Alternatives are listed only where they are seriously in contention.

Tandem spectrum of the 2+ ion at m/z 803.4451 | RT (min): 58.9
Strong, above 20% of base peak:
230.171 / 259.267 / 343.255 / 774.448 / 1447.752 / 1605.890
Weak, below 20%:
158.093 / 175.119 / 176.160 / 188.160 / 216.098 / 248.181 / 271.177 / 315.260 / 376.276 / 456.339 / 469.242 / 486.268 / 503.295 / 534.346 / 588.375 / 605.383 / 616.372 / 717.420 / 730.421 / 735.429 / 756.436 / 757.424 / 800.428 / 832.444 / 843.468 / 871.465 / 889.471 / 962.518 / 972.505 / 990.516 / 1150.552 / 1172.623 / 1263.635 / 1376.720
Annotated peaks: y1 +R 175.119; y4 +SQL 503.295; y7 +GTI 774.448; y10 +C[Carbamidomethyl]TN[Deamidated] 1150.552; y11 +I 1263.635; b1 +[TMT6plex]-I 343.255; b2 +I 456.339; b3 +C[Carbamidomethyl] 616.372; b4 +T 717.420; b5 +N[Deamidated] 832.444; b6 +G 889.471; b7 +T 990.516; y1-NH3 158.093; y2-NH3 271.177; y4-NH3 486.268; y7-H2O 756.436; y7-NH3 757.424; b6-H2O 871.465; b7-H2O 972.505; b9-H2O 1172.623; a1 315.260; a3 588.375; a7 962.518; prec 1605.890; int. SQ 216.098; intact tag 230.171
Rank 1: [TMT6plex]-IIC[Carbamidomethyl]TN[Deamidated]GTISQLR [99%]
Modified residues: a TMT 6/10/11-plex tag on the N-terminus, carbamidomethylation on C3 and deamidation on N5
Elemental formula: C65[13C]4H121N18[15N]O22S
Calculated mass: 1604.8759 Da
Precursor neutral mass: 1604.876 Da
Order not fixed by the main ion series: S9-L11

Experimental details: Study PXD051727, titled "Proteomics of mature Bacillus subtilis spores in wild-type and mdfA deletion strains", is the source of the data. Organism(s): Bacillus subtilis PY79. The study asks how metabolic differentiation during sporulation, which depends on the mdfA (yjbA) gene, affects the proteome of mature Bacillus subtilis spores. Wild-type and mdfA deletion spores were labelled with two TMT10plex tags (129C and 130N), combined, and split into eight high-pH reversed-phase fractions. Enzyme: trypsin. Mass spectrometer used: Orbitrap Fusion.